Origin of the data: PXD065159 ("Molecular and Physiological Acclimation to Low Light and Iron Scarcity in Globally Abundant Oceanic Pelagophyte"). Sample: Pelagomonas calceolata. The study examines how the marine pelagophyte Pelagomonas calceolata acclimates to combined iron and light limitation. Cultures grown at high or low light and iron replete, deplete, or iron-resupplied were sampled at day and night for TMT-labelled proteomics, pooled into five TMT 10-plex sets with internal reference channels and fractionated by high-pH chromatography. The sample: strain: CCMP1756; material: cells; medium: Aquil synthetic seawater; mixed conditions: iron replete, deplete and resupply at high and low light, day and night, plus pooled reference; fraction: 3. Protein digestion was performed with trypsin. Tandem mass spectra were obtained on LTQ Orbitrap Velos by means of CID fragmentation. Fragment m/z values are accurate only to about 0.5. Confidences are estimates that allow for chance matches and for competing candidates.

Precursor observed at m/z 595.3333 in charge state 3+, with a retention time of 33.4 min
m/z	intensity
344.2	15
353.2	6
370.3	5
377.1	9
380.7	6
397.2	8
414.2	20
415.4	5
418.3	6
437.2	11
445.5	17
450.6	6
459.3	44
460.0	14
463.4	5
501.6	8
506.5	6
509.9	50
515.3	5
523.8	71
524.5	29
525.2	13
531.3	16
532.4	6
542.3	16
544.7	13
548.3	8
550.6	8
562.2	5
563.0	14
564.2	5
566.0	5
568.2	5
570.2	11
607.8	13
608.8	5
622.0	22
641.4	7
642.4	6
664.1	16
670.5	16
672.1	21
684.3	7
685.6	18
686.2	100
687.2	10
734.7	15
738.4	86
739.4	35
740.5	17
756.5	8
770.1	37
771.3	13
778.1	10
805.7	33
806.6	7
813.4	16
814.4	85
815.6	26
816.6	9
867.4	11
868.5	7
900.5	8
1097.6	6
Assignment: (tmt)-STLRTEEPVQPAAR, probability 0.99
Elemental formula: C73[13C]4H131N22[15N]O25
Monoisotopic mass: 1782.9791 Da
Source protein: PDEase domain-containing protein (PCAL00307_LOCUS10839, A0A7S3ZVT2)
Location: 66-79
Protein's organism: Pelagomonas calceolata
Neutral mass: 1782.978 Da
Peak labels: 344.2 (b4 2+); 397.2 (y4-NH3); 414.2 (y4); 415.4 (y4 iso1); 418.3 (b2); 459.3 (b6 2+); 523.8 (b7 2+); 531.3 (b3); 532.4 (b3 iso1); 542.3 (y5); 622.0 (b9 2+); 641.4 (y6); 686.2 (b10 2+); 734.7 (y13 2+ or b11 2+); 738.4 (y7); 739.4 (y7 iso1); 770.1 (b12 2+); 805.7 (b13 2+); 867.4 (y8); 868.5 (y8 iso1); 900.5 (b6-NH3); 1097.6 (y10)